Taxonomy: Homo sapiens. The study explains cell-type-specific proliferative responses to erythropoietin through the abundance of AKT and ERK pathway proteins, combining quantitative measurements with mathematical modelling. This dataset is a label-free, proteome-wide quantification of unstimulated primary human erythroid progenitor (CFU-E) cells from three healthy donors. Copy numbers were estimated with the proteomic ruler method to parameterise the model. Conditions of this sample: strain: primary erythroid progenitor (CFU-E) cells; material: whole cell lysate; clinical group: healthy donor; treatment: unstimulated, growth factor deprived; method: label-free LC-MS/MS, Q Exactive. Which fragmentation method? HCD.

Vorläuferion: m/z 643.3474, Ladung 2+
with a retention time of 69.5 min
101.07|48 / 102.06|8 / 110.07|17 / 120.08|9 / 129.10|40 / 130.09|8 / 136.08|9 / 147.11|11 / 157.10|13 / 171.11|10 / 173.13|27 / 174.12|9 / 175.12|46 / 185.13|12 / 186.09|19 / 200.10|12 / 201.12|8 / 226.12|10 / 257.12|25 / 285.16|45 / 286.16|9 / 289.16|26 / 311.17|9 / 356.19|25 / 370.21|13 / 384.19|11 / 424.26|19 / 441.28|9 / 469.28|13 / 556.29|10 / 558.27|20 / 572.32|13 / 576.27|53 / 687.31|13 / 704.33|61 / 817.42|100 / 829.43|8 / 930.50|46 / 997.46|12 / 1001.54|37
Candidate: VGQALLQGNTER (high, 99%)
Mods: none
Theoretical neutral mass: 1284.6786 Da
Mass error: +1.3 ppm
Matched intensity: 73%
Bonds covered: 7 of 11
Fragment matches: 101.07 (immonium Q), 102.06 (immonium E), 129.10 (a2), 157.10 (b2), 175.12 (y1), 185.13 (int. AL), 186.09 (int. GQ), 200.10 (int. QA), 257.12 (int. GQA), 285.16 (b3), 356.19 (b4), 370.21 (int. GQAL), 441.28 (a5), 469.28 (b5), 556.29 (y10-H2O 2+), 576.27 (y5), 687.31 (y6-NH3), 704.33 (y6), 817.42 (y7), 930.50 (y8), 1001.54 (y9)